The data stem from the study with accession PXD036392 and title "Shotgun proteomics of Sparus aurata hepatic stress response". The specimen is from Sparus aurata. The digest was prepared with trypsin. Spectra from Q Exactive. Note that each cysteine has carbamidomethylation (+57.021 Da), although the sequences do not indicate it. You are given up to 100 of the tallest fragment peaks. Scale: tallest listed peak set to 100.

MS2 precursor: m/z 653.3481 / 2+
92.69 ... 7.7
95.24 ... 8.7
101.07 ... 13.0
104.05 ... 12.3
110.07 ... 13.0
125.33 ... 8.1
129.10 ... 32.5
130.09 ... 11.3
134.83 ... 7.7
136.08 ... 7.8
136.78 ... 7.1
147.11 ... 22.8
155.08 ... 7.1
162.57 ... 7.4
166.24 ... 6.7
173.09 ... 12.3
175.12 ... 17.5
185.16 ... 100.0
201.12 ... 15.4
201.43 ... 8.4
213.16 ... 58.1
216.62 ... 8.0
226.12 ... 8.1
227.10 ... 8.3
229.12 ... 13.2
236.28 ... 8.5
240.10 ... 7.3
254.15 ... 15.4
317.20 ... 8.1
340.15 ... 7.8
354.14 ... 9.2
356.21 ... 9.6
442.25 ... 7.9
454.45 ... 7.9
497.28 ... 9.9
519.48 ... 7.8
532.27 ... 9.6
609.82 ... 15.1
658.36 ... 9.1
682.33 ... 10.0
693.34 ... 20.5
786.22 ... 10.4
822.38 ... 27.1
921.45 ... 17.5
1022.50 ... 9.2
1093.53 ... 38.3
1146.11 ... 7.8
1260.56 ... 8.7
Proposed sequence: IVATVETQSETK - very high
PTMs: none
Molecular formula: C55H96N14O22
Explained intensity: 56%
Bond coverage: 6 of 11
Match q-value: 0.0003
Order taken from the database: I1-V2, T7-T11
Peak identities:
mz,ion
147.11,y_1 +K
693.34,y_6
822.38,y_7 +E
921.45,y_8 +V
1022.50,y_9 +T
1093.53,y_10 +A
213.16,b_2 +IV
129.10,y_1-H2O
130.09,y_1-NH3
185.16,a_2
155.08,AT-H2O internal
173.09,AT internal
201.12,TV internal
229.12,VE internal
101.07,imm. Q